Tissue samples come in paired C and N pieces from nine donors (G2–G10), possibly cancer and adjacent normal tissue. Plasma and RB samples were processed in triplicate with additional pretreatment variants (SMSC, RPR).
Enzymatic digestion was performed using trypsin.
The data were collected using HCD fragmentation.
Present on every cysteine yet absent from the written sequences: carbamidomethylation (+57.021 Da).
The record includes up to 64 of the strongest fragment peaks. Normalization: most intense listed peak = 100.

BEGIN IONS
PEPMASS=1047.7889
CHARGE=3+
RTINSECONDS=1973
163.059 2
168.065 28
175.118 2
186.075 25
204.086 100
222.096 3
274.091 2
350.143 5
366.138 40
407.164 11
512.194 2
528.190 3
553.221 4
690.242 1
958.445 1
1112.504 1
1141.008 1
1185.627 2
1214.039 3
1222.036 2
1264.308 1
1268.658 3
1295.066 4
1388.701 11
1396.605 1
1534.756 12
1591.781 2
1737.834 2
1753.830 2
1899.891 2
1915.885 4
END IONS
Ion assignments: -
Leading candidate: unassigned
Neutral mass: 3140.345 Da